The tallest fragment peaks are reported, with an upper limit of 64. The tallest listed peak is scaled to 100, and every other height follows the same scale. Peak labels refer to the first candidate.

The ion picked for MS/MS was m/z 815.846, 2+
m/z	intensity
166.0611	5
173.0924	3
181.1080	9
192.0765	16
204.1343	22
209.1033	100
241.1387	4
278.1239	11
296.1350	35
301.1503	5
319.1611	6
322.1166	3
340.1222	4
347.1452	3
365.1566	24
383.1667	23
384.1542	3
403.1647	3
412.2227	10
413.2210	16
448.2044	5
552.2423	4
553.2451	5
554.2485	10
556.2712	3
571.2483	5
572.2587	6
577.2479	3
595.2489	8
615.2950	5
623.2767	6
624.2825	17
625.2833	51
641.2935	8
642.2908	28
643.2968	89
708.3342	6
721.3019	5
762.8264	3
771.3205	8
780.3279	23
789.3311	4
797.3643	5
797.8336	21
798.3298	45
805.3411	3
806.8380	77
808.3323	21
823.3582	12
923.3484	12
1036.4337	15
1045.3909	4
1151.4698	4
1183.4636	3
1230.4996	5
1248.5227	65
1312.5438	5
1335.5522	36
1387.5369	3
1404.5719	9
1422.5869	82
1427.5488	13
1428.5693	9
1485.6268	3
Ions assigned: 204.1343 (y2 +GK), 319.1611 (y3 +D), 448.2044 (y4 +E), 577.2479 (y5 +E), 721.3019 (y7 +GS), 808.3323 (y8 +S), 923.3484 (y9 +D), 1036.4337 (y10 +L), 1151.4698 (y11 +D), 1248.5227 (y12 +P), 1335.5522 (y13 +S), 1422.5869 (y14 +S), 780.3279 (y15^2 +H), 209.1033 (b2 +AH), 296.1350 (b3 +S), 383.1667 (b4 +S), 595.2489 (b6 +PD), 708.3342 (b7 +L), 823.3582 (b8 +D), 1312.5438 (b13), 1427.5488 (b14 +D), 301.1503 (y3-H2O), 1230.4996 (y12-H2O), 1404.5719 (y14-H2O), 771.3205 (y15-H2O^2), 278.1239 (b3-H2O), 365.1566 (b4-H2O), 805.3411 (b8-H2O), 181.1080 (a2), 806.8380 (prec-H2O^2)
Candidate sequences:
#1 AHSSPDLDSGSEEDGK (0.99)
PTMs: none
Elemental formula: C64H99N19O31
Theoretical neutral mass: 1629.6754 Da
Share of listed intensity explained: 61%
Bonds covered: 13 of 15
Precursor neutral mass: 1629.677 Da

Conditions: Recorded for this sample: run type: standard. The fragments were produced by HCD. No biological sample was used; the peptides were synthesised.